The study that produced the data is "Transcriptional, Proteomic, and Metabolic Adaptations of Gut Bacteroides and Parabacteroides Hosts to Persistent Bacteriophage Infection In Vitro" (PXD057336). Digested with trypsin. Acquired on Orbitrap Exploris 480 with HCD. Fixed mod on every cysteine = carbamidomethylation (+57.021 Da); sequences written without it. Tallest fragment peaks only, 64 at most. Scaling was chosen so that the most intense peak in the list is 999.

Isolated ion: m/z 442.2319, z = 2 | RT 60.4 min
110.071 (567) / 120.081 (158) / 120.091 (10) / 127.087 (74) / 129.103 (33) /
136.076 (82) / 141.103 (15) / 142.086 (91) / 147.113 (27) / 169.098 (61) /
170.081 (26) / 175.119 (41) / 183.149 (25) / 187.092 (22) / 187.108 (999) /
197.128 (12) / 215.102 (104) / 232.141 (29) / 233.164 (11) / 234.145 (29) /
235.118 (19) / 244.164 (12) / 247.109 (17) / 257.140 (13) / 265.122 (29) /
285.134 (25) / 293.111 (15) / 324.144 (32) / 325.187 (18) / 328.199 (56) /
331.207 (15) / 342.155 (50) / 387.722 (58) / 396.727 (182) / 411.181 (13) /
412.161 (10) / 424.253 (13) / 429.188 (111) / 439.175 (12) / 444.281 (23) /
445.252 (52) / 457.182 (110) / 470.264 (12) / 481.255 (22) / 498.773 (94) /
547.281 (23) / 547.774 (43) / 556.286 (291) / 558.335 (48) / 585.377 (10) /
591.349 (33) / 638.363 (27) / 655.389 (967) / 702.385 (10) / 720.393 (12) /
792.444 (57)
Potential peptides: {"YEFPLSK": 0.90}
Chemical formula: C43H62N8O12; Cleavages seen: 5 of 6; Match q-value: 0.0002; Observed mass: 882.449 Da
Fragment ions: {"120.08": "Imm-F", "129.10": "y1-H2O", "136.08": "Imm-Y", "147.11": "y1", "234.15": "y2", "293.11": "b2", "444.28": "y4", "591.35": "y5", "702.39": "y6-H2O", "720.39": "y6"}
Looks chimeric with: DVDGFHPINVGR, charge 3, m/z 442.56; its peaks: y1 175.12, b2 215.10, y2 232.14, y3 331.21, y4 445.25, y5 558.34, y6 655.39, y7 792.44